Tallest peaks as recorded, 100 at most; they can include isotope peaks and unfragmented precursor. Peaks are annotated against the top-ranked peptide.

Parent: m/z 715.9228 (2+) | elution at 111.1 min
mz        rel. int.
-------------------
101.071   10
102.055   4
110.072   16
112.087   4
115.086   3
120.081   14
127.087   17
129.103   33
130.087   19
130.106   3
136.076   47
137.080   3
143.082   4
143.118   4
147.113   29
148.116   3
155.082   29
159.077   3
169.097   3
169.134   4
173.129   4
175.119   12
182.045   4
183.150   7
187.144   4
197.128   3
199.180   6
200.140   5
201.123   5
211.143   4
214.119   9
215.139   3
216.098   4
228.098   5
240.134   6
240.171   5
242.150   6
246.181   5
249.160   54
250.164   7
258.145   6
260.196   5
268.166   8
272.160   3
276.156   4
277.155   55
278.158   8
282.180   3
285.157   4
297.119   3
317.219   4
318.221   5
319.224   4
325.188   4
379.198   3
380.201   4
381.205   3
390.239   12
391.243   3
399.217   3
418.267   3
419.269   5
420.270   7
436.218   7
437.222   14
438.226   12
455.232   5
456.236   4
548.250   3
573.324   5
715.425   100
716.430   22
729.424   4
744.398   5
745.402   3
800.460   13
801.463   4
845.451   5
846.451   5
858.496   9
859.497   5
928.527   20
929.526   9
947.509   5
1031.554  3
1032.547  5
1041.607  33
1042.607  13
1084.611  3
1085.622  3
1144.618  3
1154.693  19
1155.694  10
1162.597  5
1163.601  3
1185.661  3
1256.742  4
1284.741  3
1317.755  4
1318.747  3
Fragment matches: b2 at 277.16, a2 at 249.16, imm Y at 136.08, y1-H2O at 129.10, y9 at 1041.61, y1 at 147.11, y8 at 928.53, y1-NH3 at 130.09, y10 at 1154.69, y9 isotope at 1042.61, y7 at 800.46, b3 at 390.24, imm Q at 101.07, y10 isotope at 1155.69, y8 isotope at 929.53, b2 isotope at 278.16, a2 isotope at 250.16, internal LQ at 242.15, y2 at 246.18, y5 at 573.32, internal TV at 201.12, internal TV-CO at 173.13, y7 isotope at 801.46, y6 at 729.42, imm R-NH3 at 112.09, a11 at 1256.74, y11 at 1317.76, imm E at 102.06, b10 at 1185.66, y1 isotope at 148.12, b3 isotope at 391.24, imm Y isotope at 137.08, b9 isotope at 1085.62, y1-H2O isotope at 130.11, b11 at 1284.74, b9 at 1084.61, y11 isotope at 1318.75
Suggested sequence: IYILQARPETVK, 99%
Mods: none; Molecular formula: C66H111N17O18; Precursor mass error: +1.2 ppm; Intensity explained: 49%; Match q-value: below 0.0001; Protein match: Phosphoenolpyruvate synthase (ppsA, A0ABR4RGW5); Protein positions: 323-334; Measured neutral mass: 1429.831 Da

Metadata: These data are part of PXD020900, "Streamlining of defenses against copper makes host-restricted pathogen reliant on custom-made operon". Organism: Bordetella bronchiseptica. Recorded for this sample: material: cells; medium: Stainer-Scholte medium. The protein sample was treated with trypsin for digestion. Tandem mass spectra were obtained on Q Exactive.